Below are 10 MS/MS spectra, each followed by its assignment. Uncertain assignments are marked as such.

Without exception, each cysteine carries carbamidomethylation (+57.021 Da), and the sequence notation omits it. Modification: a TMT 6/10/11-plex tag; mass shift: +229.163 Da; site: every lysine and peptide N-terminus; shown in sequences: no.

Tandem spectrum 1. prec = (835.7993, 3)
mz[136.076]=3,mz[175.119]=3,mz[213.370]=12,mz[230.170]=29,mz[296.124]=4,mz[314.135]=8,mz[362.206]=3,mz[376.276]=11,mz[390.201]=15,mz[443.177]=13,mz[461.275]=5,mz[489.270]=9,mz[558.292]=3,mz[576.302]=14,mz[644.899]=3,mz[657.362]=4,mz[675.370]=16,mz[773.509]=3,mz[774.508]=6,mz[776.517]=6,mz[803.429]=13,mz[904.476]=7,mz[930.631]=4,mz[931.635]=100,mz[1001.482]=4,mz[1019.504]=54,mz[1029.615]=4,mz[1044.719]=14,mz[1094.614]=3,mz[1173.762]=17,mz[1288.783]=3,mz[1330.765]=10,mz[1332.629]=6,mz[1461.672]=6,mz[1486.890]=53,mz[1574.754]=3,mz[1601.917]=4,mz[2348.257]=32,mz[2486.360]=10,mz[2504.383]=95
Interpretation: CVSVQTDPTDEIPTKK
Assignment confidence: 0.99
Mods: only the fixed ones
Molecular formula: C100[13C]12H188N23[15N]3O35S
Share of listed intensity explained: 68%
Protein match: Protein SON (SON, P18583)
Assigned peaks:
931.635 y(4)
1019.504 b(7)
1486.890 y(9)
230.170 tag ion
1173.762 y(6)
675.370 b(4)
390.201 b(1)
576.302 b(3)
1044.719 y(5)
803.429 b(5)
443.177 internal-PTDE
376.276 y(1)
489.270 b(2)
314.135 internal-TDP
904.476 b(6)
1461.672 b(11)
1332.629 b(10)
461.275 a(2)
296.124 internal-TDP-H2O
657.362 b(4)-H2O
1601.917 y(10)
362.206 a(1)
644.899 y(7)²⁺
1574.754 b(12)
1288.783 y(7)
558.292 b(3)-H2O

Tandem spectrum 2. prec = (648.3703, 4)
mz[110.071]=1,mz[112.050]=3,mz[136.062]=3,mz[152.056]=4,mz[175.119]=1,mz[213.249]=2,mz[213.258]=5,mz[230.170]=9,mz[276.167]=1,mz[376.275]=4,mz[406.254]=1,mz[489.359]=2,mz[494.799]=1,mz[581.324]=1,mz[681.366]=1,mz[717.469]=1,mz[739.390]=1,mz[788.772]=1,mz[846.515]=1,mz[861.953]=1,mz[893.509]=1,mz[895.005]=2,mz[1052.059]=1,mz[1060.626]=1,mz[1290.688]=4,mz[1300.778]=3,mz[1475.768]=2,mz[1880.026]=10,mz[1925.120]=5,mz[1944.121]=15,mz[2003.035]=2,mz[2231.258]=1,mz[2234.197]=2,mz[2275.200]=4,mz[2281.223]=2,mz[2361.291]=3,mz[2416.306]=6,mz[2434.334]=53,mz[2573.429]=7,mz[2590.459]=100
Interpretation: MKQSNNEANLREEVLK
Assignment confidence: 0.90
Mods: only the fixed ones
Molecular formula: C102[13C]12H195N28[15N]3O34S
Share of listed intensity explained: 48%
Protein match: Programmed cell death 6-interacting protein (PDCD6IP, Q8WUM4)
Assigned peaks:
2590.459 parent
230.170 tag ion
376.275 y(1)
1290.688 b(7)
1300.778 y(9)
489.359 y(2)
2003.035 b(13)
1475.768 b(9)
681.366 b(8)²⁺
581.324 b(6)²⁺
717.469 y(4)

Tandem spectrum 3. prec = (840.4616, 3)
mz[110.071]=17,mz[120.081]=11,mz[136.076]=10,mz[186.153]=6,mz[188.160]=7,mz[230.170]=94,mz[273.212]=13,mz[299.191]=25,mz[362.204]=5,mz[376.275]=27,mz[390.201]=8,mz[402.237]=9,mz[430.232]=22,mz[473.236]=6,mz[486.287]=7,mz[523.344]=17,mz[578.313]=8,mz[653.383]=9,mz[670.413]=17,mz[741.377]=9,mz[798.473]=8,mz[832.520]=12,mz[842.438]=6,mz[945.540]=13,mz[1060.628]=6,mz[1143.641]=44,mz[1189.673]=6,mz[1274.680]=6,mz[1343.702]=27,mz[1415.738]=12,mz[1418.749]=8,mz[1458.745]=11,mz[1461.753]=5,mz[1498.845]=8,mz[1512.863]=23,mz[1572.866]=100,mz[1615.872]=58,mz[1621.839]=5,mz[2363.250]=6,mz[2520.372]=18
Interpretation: ANAPCVIFIDELDSVGGKR
Assignment confidence: 0.90
Mods: only the fixed ones
Molecular formula: C105[13C]8H185N27[15N]2O33S
Share of listed intensity explained: 22%
Protein match: ATP-dependent zinc metalloprotease YME1L1 (YME1L1, Q96TA2)
Assigned peaks:
230.170 tag ion
273.212 a(1)
832.520 y(6)
120.081 imm. F
486.287 b(3)
1060.628 y(8)
1189.673 y(9)
842.438 b(6)

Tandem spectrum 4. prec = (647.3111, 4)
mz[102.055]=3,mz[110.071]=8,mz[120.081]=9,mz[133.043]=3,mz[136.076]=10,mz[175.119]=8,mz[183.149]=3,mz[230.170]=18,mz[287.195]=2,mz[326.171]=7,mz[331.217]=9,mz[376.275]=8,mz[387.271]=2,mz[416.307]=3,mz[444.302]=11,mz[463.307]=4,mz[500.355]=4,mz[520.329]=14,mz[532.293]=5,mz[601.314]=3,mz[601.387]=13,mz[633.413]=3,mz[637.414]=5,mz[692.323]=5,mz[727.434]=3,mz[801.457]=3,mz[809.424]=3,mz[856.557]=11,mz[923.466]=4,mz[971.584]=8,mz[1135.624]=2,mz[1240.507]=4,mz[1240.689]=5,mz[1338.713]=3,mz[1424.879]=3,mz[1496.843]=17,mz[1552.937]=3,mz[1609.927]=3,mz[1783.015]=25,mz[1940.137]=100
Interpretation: STNCFGDNDPIDVCEIGSK
Assignment confidence: 0.90
Mods: only the fixed ones
Molecular formula: C102[13C]8H174N26[15N]2O39S2
Share of listed intensity explained: 21%
Protein match: Inorganic pyrophosphatase 2, mitochondrial (PPA2, Q9H2U2)
Assigned peaks:
230.170 tag ion
520.329 y(3)
120.081 imm. F
376.275 y(1)
692.323 b(4)
532.293 b(3)
463.307 y(2)
1240.507 b(9)
133.043 imm. C(cam)
102.055 imm. E
633.413 y(4)

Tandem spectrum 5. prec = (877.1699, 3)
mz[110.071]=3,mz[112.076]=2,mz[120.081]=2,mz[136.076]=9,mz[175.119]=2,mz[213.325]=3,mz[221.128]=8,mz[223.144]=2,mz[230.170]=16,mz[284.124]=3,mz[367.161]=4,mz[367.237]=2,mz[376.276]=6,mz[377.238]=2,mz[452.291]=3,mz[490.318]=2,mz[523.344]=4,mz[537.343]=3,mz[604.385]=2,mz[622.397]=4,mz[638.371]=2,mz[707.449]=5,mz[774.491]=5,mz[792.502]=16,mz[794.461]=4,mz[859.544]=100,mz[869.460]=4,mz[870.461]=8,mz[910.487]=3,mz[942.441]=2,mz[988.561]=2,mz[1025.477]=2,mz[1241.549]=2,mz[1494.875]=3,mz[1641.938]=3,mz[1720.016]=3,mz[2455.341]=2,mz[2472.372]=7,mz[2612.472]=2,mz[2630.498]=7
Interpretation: FASFIDKVQFLEQQNK
Assignment confidence: 0.90
Mods: only the fixed ones
Molecular formula: C114[13C]12H196N25[15N]3O32
Share of listed intensity explained: 16%
Protein match: Keratin, type II cytoskeletal 4 (KRT4, P19013)
Assigned peaks:
230.170 tag ion
376.276 y(1)
1494.875 b(9)
910.487 b(6)
1720.016 y(10)
1641.938 b(10)
120.081 imm. F
377.238 b(1)
988.561 y(6)
490.318 y(2)

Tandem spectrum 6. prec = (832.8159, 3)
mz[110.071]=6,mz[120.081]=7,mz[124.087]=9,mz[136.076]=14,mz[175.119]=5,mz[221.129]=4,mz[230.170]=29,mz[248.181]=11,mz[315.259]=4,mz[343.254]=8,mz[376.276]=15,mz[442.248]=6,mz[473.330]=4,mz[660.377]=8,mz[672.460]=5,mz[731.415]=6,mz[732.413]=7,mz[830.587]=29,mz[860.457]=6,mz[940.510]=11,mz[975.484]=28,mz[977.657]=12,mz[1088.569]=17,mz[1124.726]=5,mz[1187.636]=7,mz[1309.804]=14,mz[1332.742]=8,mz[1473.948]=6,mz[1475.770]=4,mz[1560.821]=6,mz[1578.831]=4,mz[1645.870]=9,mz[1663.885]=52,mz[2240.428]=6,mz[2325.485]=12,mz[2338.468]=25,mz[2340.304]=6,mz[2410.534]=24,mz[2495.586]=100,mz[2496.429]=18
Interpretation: ITSEAEDLVANFFPKK
Assignment confidence: 0.99
Mods: only the fixed ones
Molecular formula: C107[13C]12H189N22[15N]3O32
Share of listed intensity explained: 38%
Protein match: Proteasome activator complex subunit 3 (PSME3, P61289)
Assigned peaks:
230.170 tag ion
830.587 y(3)
975.484 b(7)
2496.429 parent
1088.569 b(8)
376.276 y(1)
1309.804 y(7)
977.657 y(4)
660.377 b(4)
343.254 b(1)
120.081 imm. F
1187.636 b(9)
860.457 b(6)
731.415 b(5)
1124.726 y(5)
315.259 a(1)

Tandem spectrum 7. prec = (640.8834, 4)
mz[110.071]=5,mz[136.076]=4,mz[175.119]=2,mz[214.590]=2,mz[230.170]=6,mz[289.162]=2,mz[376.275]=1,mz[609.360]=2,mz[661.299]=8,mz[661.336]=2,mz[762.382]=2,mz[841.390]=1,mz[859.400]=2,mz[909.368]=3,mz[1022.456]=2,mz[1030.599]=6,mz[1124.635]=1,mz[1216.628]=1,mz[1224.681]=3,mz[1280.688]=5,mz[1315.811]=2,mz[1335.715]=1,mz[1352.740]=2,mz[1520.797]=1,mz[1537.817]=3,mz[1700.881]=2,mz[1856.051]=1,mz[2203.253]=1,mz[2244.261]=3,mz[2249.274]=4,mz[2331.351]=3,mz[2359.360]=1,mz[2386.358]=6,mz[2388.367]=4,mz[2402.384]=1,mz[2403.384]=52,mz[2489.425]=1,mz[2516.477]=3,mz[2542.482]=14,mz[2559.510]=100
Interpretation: TVKEEAEKPEREAK
Assignment confidence: 0.60
Assigned peaks:
230.170 tag ion
1315.811 y(7)
376.275 y(1)

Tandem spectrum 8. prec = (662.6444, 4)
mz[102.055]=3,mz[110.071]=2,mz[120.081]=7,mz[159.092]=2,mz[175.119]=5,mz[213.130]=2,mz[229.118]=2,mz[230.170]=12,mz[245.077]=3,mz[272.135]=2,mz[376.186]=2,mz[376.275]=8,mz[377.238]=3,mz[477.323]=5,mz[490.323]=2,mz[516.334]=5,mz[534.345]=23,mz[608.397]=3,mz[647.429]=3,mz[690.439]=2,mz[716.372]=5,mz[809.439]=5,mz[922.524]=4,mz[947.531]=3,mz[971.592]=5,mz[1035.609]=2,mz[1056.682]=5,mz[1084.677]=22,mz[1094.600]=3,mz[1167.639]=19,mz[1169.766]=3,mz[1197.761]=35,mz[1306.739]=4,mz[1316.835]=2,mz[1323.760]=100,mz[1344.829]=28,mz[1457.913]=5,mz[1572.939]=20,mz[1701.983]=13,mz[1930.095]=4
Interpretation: EKAPSIIFIDELDAIGTK
Assignment confidence: 0.99
Mods: only the fixed ones
Molecular formula: C113[13C]12H206N23[15N]3O35
Share of listed intensity explained: 57%
Protein match: 26S proteasome regulatory subunit 6A (PSMC3, P17980)
Assigned peaks:
1197.761 b(7)
1344.829 b(8)
534.345 y(3)
1084.677 b(6)
1572.939 b(10)
1701.983 b(11)
230.170 tag ion
376.275 y(1)
120.081 imm. F
971.592 b(5)
1457.913 b(9)
1056.682 a(6)
477.323 y(2)
516.334 y(3)-H2O
1930.095 b(13)
922.524 y(15)-NH3²⁺
647.429 y(4)
245.077 internal-DE
1169.766 a(7)
102.055 imm. E
1316.835 a(8)
229.118 internal-ID
376.186 internal-FID

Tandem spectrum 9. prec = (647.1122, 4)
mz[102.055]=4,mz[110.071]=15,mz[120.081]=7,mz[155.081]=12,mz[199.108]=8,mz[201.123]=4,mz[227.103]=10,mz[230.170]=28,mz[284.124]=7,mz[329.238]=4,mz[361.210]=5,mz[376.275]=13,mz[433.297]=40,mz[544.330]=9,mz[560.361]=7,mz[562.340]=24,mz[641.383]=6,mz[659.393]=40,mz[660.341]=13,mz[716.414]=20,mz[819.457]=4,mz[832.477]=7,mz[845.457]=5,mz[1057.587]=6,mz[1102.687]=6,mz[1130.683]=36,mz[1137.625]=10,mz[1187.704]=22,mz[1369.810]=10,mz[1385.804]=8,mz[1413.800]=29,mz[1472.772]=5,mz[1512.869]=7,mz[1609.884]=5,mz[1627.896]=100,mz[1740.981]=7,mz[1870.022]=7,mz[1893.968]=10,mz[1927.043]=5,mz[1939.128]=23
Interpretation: VESDLKGPEVDIEGPEGK
Assignment confidence: 0.99
Mods: only the fixed ones
Molecular formula: C105[13C]12H192N23[15N]3O38
Share of listed intensity explained: 81%
Protein match: Neuroblast differentiation-associated protein AHNAK (AHNAK, Q09666)
Assigned peaks:
1627.896 b(11)
433.297 y(2)
659.393 y(4)
1130.683 b(6)
1413.800 b(9)
230.170 tag ion
562.340 y(3)
1187.704 b(7)
716.414 y(5)
376.275 y(1)
660.341 b(4)
155.081 internal-GP
227.103 internal-PE
544.330 y(3)-H2O
1385.804 a(9)
199.108 internal-PE-CO
1870.022 b(13)
1512.869 b(10)
284.124 internal-GPE
1740.981 b(12)
641.383 y(4)-H2O
1102.687 a(6)
1927.043 b(14)
1609.884 b(11)-H2O
845.457 y(6)
102.055 imm. E
329.238 b(1)

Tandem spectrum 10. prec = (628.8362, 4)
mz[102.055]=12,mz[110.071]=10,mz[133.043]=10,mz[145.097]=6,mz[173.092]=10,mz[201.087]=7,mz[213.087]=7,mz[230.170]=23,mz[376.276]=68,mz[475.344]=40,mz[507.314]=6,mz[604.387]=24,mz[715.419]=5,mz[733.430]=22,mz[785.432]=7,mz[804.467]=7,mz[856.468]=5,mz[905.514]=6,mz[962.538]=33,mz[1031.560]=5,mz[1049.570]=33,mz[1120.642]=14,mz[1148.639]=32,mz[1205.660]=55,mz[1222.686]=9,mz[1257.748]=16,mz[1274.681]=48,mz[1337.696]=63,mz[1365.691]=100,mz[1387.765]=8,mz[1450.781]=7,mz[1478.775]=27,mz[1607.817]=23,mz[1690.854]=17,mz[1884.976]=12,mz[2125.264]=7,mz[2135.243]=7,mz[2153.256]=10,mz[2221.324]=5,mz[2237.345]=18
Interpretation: KMEDSVGCLETAEEVK
Assignment confidence: 0.99
Mods: only the fixed ones
Molecular formula: C98[13C]12H185N22[15N]3O36S2
Share of listed intensity explained: 79%
Protein match: Myosin-9 (MYH9, P35579)
Assigned peaks:
1365.691 b(8)
376.276 y(1)
1337.696 a(8)
1205.660 b(7)
475.344 y(2)
962.538 b(4)
1049.570 b(5)
1148.639 b(6)
1478.775 b(9)
604.387 y(3)
1607.817 b(10)
230.170 tag ion
733.430 y(4)
1690.854 b(11)-H2O
1120.642 a(6)
102.055 imm. E
173.092 internal-TA
133.043 imm. C(cam)
1450.781 a(9)
201.087 internal-AE
804.467 y(5)
905.514 y(6)
145.097 internal-TA-CO
1031.560 b(5)-H2O
715.419 y(4)-H2O

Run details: The biological source of the sample is Homo sapiens. Protein cleavage by trypsin. Which instrument? Q Exactive HF-X. Peaks come from MaxQuant's processed lists, in which most multiply charged fragments are given as 1+.